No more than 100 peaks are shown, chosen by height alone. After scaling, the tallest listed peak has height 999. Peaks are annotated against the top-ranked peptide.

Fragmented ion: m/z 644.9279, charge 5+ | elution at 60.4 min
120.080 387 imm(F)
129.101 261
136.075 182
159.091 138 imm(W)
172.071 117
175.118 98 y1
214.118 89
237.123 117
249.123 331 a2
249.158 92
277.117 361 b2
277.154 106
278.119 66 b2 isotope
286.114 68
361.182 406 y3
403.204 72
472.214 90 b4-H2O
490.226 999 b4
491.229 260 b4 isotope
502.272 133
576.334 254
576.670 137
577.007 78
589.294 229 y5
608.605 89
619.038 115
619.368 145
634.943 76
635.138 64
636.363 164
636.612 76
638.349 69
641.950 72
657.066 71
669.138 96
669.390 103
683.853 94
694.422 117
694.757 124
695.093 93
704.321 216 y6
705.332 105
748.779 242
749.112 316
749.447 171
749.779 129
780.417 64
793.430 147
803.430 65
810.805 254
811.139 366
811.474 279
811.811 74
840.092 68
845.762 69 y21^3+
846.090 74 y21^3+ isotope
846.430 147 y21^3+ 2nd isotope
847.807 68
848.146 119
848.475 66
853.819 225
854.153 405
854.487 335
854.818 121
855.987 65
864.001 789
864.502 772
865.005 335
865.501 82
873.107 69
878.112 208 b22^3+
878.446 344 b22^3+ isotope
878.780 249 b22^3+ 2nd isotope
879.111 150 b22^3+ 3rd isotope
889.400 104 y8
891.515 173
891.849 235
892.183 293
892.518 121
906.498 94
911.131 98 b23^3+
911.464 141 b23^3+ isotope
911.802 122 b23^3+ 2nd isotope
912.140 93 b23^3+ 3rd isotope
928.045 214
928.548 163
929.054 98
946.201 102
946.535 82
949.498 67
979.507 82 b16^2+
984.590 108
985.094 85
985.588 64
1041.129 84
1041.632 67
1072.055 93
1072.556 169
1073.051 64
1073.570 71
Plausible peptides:
- FEVNPVWKKC[+57.0215]LEEQGLKFVGQDVEGER 99%
Modifications: carbamidomethylation on C10
Molecular formula: C144H222N38O44S
Theoretical neutral mass: 3219.6023 Da
Precursor error: +0.3 ppm
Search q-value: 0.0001
Source protein: CTP synthase 1 (CTPS1, P17812)
Organism: Homo sapiens
Stretches of unproven order: F1-E2, V3-N4, P5-V6, W7-L16, K17-V19, G20-Q21, G25-E26

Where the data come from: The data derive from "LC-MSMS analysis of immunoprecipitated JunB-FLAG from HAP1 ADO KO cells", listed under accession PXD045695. Sample origin: Homo sapiens. Sample details: strain: HAP1; material: cells; genotype: ADO knockout, transfected with JUNB-FLAG plasmid; health: chronic myelogenous leukemia derived cell line; treatment: non-targeting control siRNA; dose: 25 nM siRNA; medium: IMDM; extract: JUNB-FLAG immunoprecipitation (Flag-Trap), Arg-C digest. Acquired on Orbitrap Eclipse with HCD.